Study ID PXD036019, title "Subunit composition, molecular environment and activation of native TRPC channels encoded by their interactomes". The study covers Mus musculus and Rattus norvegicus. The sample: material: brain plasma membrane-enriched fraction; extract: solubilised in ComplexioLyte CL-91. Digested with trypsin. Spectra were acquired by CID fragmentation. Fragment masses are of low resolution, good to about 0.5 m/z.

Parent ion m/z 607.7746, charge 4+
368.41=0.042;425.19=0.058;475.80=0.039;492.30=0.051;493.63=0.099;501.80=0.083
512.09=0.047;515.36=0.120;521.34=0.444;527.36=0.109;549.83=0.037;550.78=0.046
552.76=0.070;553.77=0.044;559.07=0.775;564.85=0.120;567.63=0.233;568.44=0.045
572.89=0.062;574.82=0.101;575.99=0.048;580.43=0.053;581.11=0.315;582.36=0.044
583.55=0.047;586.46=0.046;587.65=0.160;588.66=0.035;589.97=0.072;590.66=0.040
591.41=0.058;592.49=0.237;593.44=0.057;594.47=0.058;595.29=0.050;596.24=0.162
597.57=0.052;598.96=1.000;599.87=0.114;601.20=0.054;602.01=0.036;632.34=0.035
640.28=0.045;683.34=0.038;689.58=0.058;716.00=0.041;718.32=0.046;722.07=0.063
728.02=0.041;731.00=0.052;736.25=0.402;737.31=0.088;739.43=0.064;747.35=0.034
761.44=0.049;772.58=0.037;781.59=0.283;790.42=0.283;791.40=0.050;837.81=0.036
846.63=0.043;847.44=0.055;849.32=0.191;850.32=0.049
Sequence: KN(deam)DGVKESSESTNTTIEDEDTK
Estimated probability: 0.55
Other contenders: KNDGVKESSESTN(deam)TTIEDEDTK (0.10)
The peaks do not settle the modification site.
Neutral mass: 2427.069 Da
Annotation under the best match:
y4: 492.30
y6: 736.25
y7: 849.32
b5: 515.36
b14^3: 493.63
b15^2: 790.42
b15^3: 527.36
b15-18^2: 781.59
y6 iso1: 737.31
y7 iso1: 850.32